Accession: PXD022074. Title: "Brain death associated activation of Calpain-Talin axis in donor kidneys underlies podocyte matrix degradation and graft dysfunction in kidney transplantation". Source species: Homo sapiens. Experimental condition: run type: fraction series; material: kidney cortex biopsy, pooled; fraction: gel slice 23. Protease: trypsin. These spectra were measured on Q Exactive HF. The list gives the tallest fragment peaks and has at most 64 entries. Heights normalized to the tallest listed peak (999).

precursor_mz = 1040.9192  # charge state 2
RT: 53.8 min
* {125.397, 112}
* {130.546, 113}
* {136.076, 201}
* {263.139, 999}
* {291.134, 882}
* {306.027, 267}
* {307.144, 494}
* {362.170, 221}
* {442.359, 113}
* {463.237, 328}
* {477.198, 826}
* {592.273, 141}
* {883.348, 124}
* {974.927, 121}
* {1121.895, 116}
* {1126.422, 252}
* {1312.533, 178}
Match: [+26.0157]-TYADYESVNEC[+57.0215]MEGVC[+57.0215]K [85%]; alternatively another sequence or form [15%]
PTMs: an acetaldehyde adduct on the N-terminus, carbamidomethylation on C11 and carbamidomethylation on C16
Precursor mass error: +0.7 ppm
Matched intensity: 80%
Backbone bonds with an ion: 8 of 16
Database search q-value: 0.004
Source protein: Enhancer of rudimentary homolog (ERH, P84090)
Residues: 18-34
Protein's organism: Homo sapiens
Observed mass: 2079.824 Da
Peak identities:
* {125.397, 112} <?>
* {130.546, 113} <?>
* {136.076, 201} <imm. Y>
* {263.139, 999} <a2>
* {291.134, 882} <b2>
* {306.027, 267} <?>
* {307.144, 494} <y2>
* {362.170, 221} <b3>
* {442.359, 113} <?>
* {463.237, 328} <y4>
* {477.198, 826} <b4>
* {592.273, 141} <y5>
* {883.348, 124} <y7>
* {974.927, 121} <?>
* {1121.895, 116} <?>
* {1126.422, 252} <?>
* {1312.533, 178} <y11>